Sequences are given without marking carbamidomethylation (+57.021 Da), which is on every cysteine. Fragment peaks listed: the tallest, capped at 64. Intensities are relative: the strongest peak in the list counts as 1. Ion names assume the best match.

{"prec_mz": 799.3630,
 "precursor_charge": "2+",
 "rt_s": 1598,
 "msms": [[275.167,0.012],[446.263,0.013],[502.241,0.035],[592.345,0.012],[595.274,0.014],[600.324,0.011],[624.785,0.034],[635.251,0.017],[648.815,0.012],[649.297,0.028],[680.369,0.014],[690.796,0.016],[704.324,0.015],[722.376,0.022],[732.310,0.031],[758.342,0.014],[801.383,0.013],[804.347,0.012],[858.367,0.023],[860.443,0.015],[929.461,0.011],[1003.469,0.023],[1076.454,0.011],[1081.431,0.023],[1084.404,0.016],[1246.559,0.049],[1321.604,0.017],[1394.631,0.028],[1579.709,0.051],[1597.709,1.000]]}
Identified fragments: 502.241 -> y9(2+), 595.274 -> y11(2+), 690.796 -> b13(2+), 732.310 -> b7, 1003.469 -> y9, 1081.431 -> b10, 1246.559 -> y12, 1597.709 -> precursor
Sequences that fit:
* GFFGGEHAYDLDAAK (good, 90%)
Modified residues: none
Monoisotopic mass: 1596.7209 Da
Matched intensity: 75%
Backbone bonds with an ion: 6 of 14
Source protein: PSP proline-rich domain-containing protein (PDIGIT_LOCUS4204, A0A9W4UA29)
Protein positions: 477-491
Protein's organism: Periconia digitata
Neutral mass: 1596.711 Da
Peptide ends: one end was not made by the enzyme
Order taken from the database: G1-F3, G5-E6, A8-D10, L11-A13, A14-K15

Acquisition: Derived from Periconia digitata. Sample conditions: strain: Y3 (CNCM I-4278); material: mycelium. Protease: trypsin. The experiment used timsTOF Pro as its mass spectrometer.